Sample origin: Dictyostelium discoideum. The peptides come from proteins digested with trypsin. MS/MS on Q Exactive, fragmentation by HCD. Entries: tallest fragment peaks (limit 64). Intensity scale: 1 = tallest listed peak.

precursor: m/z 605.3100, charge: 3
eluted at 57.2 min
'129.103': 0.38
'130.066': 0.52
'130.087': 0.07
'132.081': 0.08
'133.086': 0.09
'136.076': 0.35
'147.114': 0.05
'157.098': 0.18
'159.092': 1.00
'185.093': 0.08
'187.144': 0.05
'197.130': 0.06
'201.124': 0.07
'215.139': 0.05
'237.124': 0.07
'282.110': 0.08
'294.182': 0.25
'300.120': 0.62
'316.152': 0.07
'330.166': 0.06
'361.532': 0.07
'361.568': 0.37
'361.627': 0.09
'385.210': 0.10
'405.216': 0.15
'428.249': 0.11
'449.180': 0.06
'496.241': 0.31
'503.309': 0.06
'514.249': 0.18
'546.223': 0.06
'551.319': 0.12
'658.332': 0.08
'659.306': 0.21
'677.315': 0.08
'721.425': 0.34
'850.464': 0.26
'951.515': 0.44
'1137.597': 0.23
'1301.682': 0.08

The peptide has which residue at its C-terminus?
That is lysine (K).

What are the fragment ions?
147.11 (y1 +K), 294.18 (y2 +F), 551.32 (y4 +KE), 721.43 (y6 +GL), 850.46 (y7 +E), 951.52 (y8 +T), 1137.60 (y9 +W), 185.09 (b2 +PS), 300.12 (b3 +D), 514.25 (b5 +LT), 677.32 (b6 +Y), 129.10 (y1-H2O), 130.09 (y1-NH3), 405.22 (y3-H2O), 282.11 (b3-H2O), 496.24 (b5-H2O), 659.31 (b6-H2O), 157.10 (a2), 187.14 (int(LT-CO)), 197.13 (int(LT-H2O)), 215.14 (int(LT)), 316.15 (int(SDL)), 330.17 (int(DLT)), 428.25 (int(EGLK)), 136.08 (immonium Y), 159.09 (immonium W)

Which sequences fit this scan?
PSDLTYWTEGLKEFK (99%)

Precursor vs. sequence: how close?
m/z calculated: 605.3051. Resulting error: +8.1 ppm.

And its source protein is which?
PH domain-containing protein DDB_G0275795 (DDB_G0275795, Q1ZXL0), residues 201 to 215.

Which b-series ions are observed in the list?
b2, b3, b5 and b6.

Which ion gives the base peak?
m/z 159.092 corresponds to immonium W, i.e. the immonium ion of tryptophan.